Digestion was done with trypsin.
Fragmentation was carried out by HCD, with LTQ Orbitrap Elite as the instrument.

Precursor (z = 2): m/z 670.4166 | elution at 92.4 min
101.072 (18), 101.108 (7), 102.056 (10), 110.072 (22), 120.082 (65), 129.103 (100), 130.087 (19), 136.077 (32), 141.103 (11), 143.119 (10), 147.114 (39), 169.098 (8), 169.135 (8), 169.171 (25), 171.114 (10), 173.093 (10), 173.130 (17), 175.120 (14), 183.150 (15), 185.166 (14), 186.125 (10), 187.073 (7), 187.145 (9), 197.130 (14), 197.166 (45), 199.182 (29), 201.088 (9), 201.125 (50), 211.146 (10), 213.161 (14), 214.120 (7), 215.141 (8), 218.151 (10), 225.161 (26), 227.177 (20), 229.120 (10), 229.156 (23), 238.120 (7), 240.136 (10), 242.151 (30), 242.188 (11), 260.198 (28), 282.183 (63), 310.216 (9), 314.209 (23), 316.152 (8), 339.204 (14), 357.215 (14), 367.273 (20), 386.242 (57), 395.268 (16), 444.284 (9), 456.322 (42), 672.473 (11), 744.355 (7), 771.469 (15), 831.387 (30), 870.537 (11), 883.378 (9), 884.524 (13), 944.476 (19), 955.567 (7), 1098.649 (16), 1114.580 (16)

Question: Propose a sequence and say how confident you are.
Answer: KIDIVSEVPVLK - confident

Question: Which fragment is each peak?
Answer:
ion	m/z
y1-H2O	129.103
y4	456.322
y1	147.114
y2	260.198
b2-NH3	225.161
y1-NH3	130.087
y10	1098.649
y7	771.469
b3	357.215
b3-H2O	339.204
b8	884.524
y8	870.537
b2	242.188
E immonium	102.056
internal PVL	310.216
internal VSE	316.152
a1	101.108

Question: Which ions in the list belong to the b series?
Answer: b2, b3 and b8.